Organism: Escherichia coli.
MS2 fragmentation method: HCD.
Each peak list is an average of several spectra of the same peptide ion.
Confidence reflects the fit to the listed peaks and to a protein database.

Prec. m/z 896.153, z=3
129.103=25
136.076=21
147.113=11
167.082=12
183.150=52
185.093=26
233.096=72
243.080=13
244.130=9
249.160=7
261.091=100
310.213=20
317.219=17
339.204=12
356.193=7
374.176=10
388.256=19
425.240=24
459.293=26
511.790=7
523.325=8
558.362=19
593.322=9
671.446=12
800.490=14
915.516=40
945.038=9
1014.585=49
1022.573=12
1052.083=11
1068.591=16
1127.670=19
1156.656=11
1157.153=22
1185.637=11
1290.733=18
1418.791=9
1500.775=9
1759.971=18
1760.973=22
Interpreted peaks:
* 261.091 = b2
* 233.096 = a2
* 1014.585 = y10
* 915.516 = y9
* 459.293 = y5
* 129.103 = y1-H2O
* 425.240 = int. PIVD
* 1157.153 = y21^2+
* 136.076 = Imm-Y
* 310.213 = int. PIV
* 1127.670 = y11
* 558.362 = y6
* 388.256 = y4
* 1290.733 = y12
* 317.219 = y3
* 800.490 = y8
* 243.080 = b2-H2O
* 671.446 = y7
* 147.113 = y1
* 1052.083 = y19^2+
* 374.176 = b3
* 244.130 = int. DK
Sequence: EMLPIVDKPMIQ[Deamidated]YIVDEIVAAGIK
Confidence: confident
Close rivals: -
Modified residues: deamidation on Q12; Calculated monoisotopic mass: 2685.4373 Da; Organism: Escherichia coli; Order not shown by the fragments: E1-M2, P4-I5, V6-Q12, G22-I23